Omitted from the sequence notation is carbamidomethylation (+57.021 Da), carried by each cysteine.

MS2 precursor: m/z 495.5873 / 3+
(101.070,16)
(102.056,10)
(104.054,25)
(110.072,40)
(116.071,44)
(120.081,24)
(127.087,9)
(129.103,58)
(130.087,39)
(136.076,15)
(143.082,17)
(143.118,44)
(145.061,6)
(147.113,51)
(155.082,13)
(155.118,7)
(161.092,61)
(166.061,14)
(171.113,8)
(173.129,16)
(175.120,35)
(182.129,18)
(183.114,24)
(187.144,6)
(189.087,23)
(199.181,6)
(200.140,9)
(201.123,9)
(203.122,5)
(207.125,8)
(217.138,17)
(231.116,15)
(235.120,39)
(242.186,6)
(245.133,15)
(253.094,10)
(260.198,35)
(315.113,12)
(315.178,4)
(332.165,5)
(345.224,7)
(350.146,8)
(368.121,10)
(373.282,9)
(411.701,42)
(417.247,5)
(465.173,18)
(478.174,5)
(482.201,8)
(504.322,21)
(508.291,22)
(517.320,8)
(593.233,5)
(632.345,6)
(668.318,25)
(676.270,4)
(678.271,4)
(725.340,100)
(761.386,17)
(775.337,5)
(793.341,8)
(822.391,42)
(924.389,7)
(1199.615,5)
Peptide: TSPHDDQTVMIIK
Match probability: 99%
Mods: none | Monoisotopic mass: 1483.7341 Da | Intensity explained: 36% | Cleavages seen: 6 of 12 | Neutral mass: 1483.740 Da | Residues whose order the peaks leave open: T1-S2, H4-V9
Peak identities:
Imm-Q 101.070
Imm-M 104.054
Imm-H 110.072
y1-H2O 129.103
y1-NH3 130.087
y1 147.113
a2 161.092
y3++ 187.144
b2 189.087
y2-H2O 242.186
y2 260.198
internal TVM 332.165
internal PHD 350.146
internal HDD 368.121
y3 373.282
internal PHDD 465.173
y4 504.322
internal PHDDQ 593.233
y10 1199.615

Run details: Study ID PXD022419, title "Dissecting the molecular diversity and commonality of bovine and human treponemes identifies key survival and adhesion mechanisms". The sample: material: cell pellet. Cleaved with trypsin. Measurements were performed with Q Exactive as the instrument.